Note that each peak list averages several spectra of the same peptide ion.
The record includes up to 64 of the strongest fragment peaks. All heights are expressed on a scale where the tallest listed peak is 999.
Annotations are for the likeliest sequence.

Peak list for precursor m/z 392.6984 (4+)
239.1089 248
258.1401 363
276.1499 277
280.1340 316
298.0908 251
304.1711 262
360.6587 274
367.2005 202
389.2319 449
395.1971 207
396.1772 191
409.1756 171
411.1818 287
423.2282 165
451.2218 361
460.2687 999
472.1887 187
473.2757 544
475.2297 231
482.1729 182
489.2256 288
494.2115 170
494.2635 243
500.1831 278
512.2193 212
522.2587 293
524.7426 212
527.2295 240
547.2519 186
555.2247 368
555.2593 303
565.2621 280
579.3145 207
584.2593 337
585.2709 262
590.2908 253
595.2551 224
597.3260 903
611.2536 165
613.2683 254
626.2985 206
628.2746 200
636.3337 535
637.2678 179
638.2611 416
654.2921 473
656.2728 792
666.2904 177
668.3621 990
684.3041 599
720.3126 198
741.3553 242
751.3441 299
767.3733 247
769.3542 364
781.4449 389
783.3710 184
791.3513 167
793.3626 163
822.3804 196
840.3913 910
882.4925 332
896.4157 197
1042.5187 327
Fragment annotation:
m/z 460.2687: y4
m/z 668.3621: y6
m/z 597.3260: y5
m/z 389.2319: y3
m/z 781.4449: y7
m/z 258.1401: y2-H2O
m/z 451.2218: internal HALE
m/z 882.4925: y8
m/z 1042.5187: y9
m/z 280.1340: internal AHA
m/z 500.1831: internal THC[Carbamidomethyl]T
m/z 276.1499: y2
m/z 590.2908: y10^2
m/z 512.2193: internal HC[Carbamidomethyl]TI
m/z 579.3145: y5-H2O
m/z 395.1971: internal GVTH
m/z 423.2282: internal TIAH
Top candidate: MGVTHC[Carbamidomethyl]TIAHALEK, 99%
Elemental formula: C66H110N20O20S2
Calculated mass: 1566.7647 Da
Explained intensity: 34%
Order taken from the database: M1-T4, E13-K14

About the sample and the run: The specimen is from Zea mays. The fragments were produced by CID.